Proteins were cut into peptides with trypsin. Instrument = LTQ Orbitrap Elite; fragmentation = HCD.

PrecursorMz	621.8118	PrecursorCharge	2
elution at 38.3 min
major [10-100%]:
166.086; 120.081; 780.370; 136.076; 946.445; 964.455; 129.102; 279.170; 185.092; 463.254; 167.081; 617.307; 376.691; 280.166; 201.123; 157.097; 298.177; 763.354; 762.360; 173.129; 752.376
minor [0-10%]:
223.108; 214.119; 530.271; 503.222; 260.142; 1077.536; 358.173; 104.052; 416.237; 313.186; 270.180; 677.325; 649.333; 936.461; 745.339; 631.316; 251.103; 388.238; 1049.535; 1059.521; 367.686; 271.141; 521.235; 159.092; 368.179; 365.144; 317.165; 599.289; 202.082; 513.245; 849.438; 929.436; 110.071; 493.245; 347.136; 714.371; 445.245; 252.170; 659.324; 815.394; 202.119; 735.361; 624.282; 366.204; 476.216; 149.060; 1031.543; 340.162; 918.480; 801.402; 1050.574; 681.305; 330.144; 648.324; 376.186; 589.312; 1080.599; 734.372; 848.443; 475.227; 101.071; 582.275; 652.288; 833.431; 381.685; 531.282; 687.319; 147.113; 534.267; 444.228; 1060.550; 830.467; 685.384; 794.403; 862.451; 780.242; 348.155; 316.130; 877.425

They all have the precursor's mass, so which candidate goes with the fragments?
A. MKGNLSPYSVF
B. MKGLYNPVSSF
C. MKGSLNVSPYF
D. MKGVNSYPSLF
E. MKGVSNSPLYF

Pick D, MKGVNSYPSLF.

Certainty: 0.99
Marked peaks: M immonium (104.052); F immonium (120.081); GV-CO internal (129.102); Y immonium (136.076); GV internal (157.097); y1 (166.086); PS-H2O internal (167.081); SL-CO internal (173.129); PS internal (185.092); SL internal (201.123); NS internal (202.082); VN internal (214.119); SY-CO internal (223.108); SY internal (251.103); b2 (260.142); GVN internal (271.141); y2 (279.170); PSL-H2O internal (280.166); PSL internal (298.177); b3 (317.165); SYP-H2O internal (330.144); NSY-H2O internal (347.136); SYP internal (348.155); GVNS internal (358.173); NSY internal (365.144); y3 (366.204); b7-H2O++ (381.685); a4 (388.238); b4 (416.237); y4-H2O (445.245); y4 (463.254); b5-NH3 (513.245); b5 (530.271); a6 (589.312); b6 (617.307); a7 (752.376); b7-H2O (762.360); b7 (780.370); b8 (877.425); a9 (936.461); b9-H2O (946.445); b9 (964.455); b10-H2O (1059.521); b10 (1077.536)